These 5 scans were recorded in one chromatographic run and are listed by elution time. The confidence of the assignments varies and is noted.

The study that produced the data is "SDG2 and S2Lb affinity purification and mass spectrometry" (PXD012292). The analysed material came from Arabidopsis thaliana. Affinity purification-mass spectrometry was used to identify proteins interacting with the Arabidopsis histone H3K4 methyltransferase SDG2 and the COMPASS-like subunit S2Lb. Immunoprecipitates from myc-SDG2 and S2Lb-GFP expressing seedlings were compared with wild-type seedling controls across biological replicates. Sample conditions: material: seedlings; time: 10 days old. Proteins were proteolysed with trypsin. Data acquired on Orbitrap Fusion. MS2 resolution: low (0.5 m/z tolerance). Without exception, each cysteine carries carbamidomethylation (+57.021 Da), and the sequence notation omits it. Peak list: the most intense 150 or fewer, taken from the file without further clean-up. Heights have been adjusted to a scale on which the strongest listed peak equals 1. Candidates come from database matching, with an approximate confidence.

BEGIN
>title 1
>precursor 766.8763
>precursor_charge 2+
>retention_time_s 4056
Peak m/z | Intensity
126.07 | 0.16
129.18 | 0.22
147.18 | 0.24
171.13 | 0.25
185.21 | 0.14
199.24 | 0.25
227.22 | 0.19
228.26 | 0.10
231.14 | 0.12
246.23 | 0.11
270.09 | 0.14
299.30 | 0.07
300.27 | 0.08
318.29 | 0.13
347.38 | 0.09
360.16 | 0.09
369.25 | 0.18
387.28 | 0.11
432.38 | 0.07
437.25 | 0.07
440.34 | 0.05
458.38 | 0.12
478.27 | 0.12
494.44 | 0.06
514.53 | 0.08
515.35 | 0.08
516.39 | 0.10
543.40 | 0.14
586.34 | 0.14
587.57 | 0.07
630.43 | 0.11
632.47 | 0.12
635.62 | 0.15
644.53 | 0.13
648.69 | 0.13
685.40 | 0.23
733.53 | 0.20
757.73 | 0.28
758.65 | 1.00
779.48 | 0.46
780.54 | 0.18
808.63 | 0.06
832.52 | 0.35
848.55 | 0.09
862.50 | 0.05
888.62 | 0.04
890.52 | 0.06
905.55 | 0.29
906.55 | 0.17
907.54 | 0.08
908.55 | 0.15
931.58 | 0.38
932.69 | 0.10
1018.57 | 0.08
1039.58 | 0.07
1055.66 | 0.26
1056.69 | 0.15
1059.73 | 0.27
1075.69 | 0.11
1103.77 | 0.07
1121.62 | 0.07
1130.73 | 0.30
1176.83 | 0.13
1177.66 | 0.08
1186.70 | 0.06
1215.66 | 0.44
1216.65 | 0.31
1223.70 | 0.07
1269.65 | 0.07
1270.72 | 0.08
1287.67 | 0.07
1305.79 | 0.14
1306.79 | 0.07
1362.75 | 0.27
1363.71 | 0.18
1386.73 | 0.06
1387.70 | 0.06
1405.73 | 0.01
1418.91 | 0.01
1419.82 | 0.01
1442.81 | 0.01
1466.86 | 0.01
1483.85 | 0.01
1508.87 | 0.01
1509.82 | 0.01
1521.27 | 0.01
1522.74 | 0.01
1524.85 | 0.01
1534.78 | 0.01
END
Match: [Acetyl]-KFCFEPTSFTVK
Reliability: 90%
Mass error: -0.0 ppm
Fragment assignments:
129.18 → y1-H2O
147.18 → y1
171.13 → b1
246.23 → y2
300.27 → b2-H2O
318.29 → b2
347.38 → y3
478.27 → b3
494.44 → y4
644.53 → b10++
779.48 → y7
780.54 → y7 isotope
890.52 → y8-H2O
908.55 → y8
1039.58 → b8
1055.66 → y9
1056.69 → y9 isotope
1186.70 → b9
1215.66 → y10
1216.65 → y10 isotope
1269.65 → b10-H2O
1287.67 → b10
1362.75 → y11
1363.71 → y11 isotope
1386.73 → b11
1387.70 → b11 isotope

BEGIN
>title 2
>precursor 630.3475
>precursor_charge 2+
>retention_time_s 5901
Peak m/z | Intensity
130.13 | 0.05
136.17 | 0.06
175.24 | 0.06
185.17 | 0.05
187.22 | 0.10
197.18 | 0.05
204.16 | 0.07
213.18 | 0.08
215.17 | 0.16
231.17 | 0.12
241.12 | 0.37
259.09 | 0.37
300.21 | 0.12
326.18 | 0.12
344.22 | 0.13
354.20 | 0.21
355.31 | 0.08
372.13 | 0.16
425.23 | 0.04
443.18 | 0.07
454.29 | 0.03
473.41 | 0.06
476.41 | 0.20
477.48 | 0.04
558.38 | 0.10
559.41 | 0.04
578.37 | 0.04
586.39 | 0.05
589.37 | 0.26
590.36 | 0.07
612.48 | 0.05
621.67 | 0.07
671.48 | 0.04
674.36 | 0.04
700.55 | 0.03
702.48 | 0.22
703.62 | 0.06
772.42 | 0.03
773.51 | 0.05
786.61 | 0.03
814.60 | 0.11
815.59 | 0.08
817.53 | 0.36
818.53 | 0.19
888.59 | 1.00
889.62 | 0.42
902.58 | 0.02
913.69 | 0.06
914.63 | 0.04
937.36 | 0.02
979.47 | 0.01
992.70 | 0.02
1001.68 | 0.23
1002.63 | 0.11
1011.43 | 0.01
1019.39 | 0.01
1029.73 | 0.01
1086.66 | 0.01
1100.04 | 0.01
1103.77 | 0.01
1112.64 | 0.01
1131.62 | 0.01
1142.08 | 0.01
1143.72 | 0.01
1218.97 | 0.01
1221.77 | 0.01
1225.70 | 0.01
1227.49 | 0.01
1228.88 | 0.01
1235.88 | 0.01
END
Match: [Acetyl]-DTIADIITSIR
Reliability: 70%
Fragment assignments:
130.13 → a1
175.24 → y1
231.17 → a2
241.12 → b2-H2O
259.09 → b2
344.22 → a3
354.20 → b3-H2O
372.13 → b3
425.23 → b4-H2O
443.18 → b4
476.41 → y4
477.48 → y4 isotope
558.38 → b5
559.41 → b5 isotope
589.37 → y5
590.36 → y5 isotope
671.48 → b6
702.48 → y6
703.62 → y6 isotope
817.53 → y7
818.53 → y7 isotope
888.59 → y8
889.62 → y8 isotope
1001.68 → y9
1002.63 → y9 isotope

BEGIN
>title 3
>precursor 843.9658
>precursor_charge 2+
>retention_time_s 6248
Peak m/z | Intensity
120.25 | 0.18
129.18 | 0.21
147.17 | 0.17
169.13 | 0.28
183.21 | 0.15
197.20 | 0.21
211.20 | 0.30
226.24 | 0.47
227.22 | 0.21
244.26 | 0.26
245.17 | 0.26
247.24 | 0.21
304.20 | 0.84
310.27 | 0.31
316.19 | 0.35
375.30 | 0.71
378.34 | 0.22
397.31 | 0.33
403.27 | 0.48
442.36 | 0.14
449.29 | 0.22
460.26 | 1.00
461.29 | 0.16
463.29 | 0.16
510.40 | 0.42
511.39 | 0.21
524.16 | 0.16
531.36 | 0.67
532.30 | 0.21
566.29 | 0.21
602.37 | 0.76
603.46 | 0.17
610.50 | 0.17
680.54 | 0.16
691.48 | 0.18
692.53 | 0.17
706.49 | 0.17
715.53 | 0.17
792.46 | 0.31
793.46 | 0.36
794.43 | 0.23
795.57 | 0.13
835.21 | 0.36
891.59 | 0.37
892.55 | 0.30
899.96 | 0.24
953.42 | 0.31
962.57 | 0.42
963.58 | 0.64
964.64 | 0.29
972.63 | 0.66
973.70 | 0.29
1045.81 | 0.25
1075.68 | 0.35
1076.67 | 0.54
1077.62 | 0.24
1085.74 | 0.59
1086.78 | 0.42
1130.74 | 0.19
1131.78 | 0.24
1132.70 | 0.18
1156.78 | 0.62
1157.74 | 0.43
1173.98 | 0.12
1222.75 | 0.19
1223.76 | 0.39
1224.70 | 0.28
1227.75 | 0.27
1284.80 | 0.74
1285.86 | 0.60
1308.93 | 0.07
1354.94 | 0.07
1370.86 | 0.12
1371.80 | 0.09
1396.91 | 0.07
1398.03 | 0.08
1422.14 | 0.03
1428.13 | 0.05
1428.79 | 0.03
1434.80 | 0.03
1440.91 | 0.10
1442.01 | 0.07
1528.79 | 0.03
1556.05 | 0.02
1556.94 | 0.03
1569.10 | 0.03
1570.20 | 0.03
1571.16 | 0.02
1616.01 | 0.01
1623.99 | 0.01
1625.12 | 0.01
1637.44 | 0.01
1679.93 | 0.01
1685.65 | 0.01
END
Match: [Delta:H(2)C(2)]-YGGVGAAIEYAVLHLK
Reliability: 90%
Mass error: +1.8 ppm
Fragment assignments:
129.18 → y1-H2O
147.17 → y1
247.24 → b2
304.20 → b3
375.30 → a4
397.31 → y3
403.27 → b4
442.36 → b5-H2O
460.26 → b5
461.29 → b5 isotope
510.40 → y4
531.36 → b6
532.30 → b6 isotope
602.37 → b7
603.46 → b7 isotope
680.54 → y6
715.53 → b8
835.21 → parent-H2O++
972.63 → y8
973.70 → y8 isotope
1085.74 → y9
1086.78 → y9 isotope
1156.78 → y10
1157.74 → y10 isotope
1227.75 → y11
1284.80 → y12
1285.86 → y12 isotope
1440.91 → y14
1442.01 → y14 isotope

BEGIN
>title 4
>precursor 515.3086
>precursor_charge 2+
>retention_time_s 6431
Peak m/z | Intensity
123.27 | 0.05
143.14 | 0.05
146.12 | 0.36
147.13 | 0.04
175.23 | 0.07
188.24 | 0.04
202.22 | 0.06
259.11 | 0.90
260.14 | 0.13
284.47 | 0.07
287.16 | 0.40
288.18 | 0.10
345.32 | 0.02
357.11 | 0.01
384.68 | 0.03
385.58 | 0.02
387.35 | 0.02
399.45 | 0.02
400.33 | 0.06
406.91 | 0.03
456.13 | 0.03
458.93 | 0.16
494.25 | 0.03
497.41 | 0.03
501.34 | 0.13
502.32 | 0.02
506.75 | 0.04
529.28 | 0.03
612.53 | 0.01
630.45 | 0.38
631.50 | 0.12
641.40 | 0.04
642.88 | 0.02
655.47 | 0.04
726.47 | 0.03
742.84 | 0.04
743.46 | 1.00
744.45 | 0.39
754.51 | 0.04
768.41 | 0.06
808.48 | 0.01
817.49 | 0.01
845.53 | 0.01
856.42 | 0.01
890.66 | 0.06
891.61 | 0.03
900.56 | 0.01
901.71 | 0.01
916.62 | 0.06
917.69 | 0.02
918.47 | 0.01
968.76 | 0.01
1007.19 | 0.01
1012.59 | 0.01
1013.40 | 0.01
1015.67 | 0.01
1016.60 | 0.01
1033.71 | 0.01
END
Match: [Delta:H(2)C(2)]-IFLENVIR
Reliability: 70%
Fragment assignments:
175.23 → y1
259.11 → a2
287.16 → b2
387.35 → y3
400.33 → b3
501.34 → y4
502.32 → y4 isotope
529.28 → b4
630.45 → y5
631.50 → y5 isotope
726.47 → y6-NH3
743.46 → y6
744.45 → y6 isotope
890.66 → y7
891.61 → y7 isotope

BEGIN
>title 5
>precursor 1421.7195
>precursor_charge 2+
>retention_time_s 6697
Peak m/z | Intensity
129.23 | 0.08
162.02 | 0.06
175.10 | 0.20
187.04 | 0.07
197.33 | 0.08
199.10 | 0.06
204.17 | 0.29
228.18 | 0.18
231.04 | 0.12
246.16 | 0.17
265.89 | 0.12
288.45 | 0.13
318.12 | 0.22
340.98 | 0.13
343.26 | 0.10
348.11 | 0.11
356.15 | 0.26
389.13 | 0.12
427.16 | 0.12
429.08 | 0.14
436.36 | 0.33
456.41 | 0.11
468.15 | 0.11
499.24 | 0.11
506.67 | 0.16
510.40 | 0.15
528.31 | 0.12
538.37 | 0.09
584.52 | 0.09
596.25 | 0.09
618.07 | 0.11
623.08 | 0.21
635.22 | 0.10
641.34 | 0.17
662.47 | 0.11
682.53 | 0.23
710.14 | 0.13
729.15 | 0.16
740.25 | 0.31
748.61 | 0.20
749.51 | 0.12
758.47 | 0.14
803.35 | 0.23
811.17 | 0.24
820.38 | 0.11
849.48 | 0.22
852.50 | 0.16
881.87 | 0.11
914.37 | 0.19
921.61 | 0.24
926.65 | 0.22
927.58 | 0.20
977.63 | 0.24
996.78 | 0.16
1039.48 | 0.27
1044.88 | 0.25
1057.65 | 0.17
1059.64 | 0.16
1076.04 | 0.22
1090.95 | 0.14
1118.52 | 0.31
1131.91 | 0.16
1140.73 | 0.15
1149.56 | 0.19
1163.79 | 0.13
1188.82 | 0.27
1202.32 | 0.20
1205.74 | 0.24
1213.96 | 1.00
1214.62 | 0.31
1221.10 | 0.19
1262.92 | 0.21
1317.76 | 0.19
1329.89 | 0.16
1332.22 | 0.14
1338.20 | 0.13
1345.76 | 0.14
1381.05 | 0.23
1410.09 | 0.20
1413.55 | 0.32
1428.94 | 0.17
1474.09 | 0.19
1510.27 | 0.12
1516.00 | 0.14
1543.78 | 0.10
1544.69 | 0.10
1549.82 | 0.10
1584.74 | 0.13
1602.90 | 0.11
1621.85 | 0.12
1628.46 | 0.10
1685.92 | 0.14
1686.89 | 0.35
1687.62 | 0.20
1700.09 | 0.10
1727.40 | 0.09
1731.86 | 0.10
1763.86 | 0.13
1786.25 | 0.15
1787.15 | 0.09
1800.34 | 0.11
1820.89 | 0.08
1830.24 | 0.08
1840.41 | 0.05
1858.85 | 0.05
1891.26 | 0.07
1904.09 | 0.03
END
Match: IGFVPEEATIVGNTCLYGATGGQIFAR isolated at M+1
Reliability: 90%
Fragment assignments:
175.10 → y1
228.18 → y2-H2O
246.16 → y2
318.12 → b3
389.13 → a4
748.61 → y7
749.51 → y7 isotope
849.48 → y8
977.63 → y10
1039.48 → b10-H2O
1057.65 → b10
1140.73 → y11
1213.96 → b12
1262.92 → y24++
1413.55 → y13
1428.94 → b14
1685.92 → y16
1904.09 → b18-H2O